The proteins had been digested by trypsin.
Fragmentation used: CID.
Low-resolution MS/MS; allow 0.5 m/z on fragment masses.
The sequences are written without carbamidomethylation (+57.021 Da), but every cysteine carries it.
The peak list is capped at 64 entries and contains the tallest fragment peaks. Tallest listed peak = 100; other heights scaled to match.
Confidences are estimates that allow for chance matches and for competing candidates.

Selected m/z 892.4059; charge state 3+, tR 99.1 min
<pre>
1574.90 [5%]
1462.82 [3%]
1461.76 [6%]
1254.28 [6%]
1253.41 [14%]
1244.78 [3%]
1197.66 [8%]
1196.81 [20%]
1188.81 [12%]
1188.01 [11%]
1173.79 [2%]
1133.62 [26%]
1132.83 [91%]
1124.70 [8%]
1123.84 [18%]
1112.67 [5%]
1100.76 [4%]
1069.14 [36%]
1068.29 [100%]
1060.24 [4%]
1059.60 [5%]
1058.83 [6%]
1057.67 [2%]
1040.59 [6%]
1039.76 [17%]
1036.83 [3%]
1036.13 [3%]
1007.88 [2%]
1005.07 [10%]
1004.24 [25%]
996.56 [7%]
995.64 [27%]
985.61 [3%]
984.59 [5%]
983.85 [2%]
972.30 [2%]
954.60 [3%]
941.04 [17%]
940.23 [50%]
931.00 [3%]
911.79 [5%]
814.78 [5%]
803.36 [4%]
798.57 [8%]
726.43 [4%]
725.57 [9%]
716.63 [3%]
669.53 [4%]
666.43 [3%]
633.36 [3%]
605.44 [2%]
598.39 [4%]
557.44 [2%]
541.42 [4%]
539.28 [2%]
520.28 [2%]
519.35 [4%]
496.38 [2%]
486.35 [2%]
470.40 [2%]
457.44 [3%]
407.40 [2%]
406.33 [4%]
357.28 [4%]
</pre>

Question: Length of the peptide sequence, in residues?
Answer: 24 residues.

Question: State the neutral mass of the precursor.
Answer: That works out to 2674.196 Da: (m/z − 1.00728) × 3.

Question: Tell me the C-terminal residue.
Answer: K (lysine).

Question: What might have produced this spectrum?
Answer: AVLQEGAQGVCISSYQGGHM(ox)EYFK
Confidence in the match: strong, 90%

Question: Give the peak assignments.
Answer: 457.44 -> y3, 984.59 -> y8, 1112.67 -> y9, 725.57 -> y12²⁺, 940.23 -> y16²⁺, 1004.24 -> y17²⁺, 1039.76 -> y18²⁺, 1068.29 -> y19²⁺, 1132.83 -> y20²⁺, 1196.81 -> y21²⁺, 1253.41 -> y22²⁺, 541.42 -> b5, 598.39 -> b6, 669.53 -> b7, 1123.84 -> y20-H2O²⁺ or y20-NH3²⁺, 1188.01 -> y21-NH3²⁺ or y21-H2O²⁺, 985.61 -> y8 13C

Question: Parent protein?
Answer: Fused isobutyryl-CoA mutase (icmF, A0A162G9V9, Bdellovibrio bacteriovorus), residues 54 to 77.

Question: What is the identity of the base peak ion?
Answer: m/z 1068.29 is assigned as y19²⁺, that is, the last 19 residues (GAQGVCISSYQGGHMEYFK), charge 2+.

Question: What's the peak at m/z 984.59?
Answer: mz=984.59; ion=y8; description=the last 8 residues (GGHMEYFK), charge 1+